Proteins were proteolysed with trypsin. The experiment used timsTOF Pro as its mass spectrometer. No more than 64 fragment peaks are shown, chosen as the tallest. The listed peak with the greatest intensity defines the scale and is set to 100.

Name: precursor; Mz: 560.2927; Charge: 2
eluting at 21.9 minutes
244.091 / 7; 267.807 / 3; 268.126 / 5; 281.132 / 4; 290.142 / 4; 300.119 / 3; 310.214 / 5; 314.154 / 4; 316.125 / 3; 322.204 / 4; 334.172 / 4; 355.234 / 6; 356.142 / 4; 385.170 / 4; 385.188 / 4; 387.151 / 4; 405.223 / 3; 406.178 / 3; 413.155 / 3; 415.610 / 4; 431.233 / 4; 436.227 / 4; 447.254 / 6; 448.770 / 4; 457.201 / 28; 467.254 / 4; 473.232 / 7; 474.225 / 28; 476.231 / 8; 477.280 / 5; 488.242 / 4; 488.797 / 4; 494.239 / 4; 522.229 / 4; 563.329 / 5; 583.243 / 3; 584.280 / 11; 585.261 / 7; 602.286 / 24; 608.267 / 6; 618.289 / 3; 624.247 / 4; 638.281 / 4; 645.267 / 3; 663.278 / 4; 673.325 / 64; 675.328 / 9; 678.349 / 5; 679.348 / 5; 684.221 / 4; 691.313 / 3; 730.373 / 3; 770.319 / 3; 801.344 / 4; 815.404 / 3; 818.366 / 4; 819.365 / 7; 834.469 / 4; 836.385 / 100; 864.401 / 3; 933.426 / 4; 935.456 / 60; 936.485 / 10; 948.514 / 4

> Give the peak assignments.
{"290.142": "y2", "300.119": "PSD internal", "334.172": "VYA internal", "447.254": "b4", "457.201": "y4-NH3", "474.225": "y4", "584.280": "y5-H2O", "585.261": "y5-NH3", "602.286": "y5", "673.325": "y6", "818.366": "y7-H2O", "819.365": "y7-NH3", "836.385": "y7", "935.456": "y8"}

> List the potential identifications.
  AIVYAQPSDR, probability 99%

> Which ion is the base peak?
The signal at m/z 836.385 corresponds to y7, namely the last 7 residues (YAQPSDR), charge 1+.

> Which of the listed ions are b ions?
b4.

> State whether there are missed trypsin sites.
No missed cleavages.